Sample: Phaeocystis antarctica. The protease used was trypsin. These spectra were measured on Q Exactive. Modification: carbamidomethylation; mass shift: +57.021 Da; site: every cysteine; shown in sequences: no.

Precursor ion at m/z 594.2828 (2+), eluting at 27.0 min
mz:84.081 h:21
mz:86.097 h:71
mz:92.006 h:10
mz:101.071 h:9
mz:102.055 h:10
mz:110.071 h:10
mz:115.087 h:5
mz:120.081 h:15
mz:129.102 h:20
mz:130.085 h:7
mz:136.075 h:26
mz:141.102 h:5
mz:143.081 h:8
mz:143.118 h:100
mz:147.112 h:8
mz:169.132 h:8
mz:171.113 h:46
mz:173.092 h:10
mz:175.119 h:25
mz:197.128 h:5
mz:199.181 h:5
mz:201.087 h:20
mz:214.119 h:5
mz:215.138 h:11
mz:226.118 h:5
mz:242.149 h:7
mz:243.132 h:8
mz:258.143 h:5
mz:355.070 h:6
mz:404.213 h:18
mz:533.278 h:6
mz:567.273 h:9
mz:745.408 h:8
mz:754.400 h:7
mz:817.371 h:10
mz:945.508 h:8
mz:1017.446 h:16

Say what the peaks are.
y1 +K at 147.112 | y4 +GAE at 404.213 | y5 +Y at 567.273 | y7 +SY at 817.371 | y9 +AE at 1017.446 | b2 +AV at 171.113 | b3 +A at 242.149 | y1-18 at 129.102 | y1-17 at 130.085 | y2-18 at 258.143 | a2 at 143.118 | internal AE-28 at 173.092 | internal AE at 201.087 | K-17 immonium at 84.081 | E immonium at 102.055 | Y immonium at 136.075

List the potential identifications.
AVAESYYGAEK, probability 0.99

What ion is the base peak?
The ion a2 gives the peak at m/z 143.118; it corresponds to the first 2 residues (AV), charge 1+, minus CO.

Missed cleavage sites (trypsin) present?
None.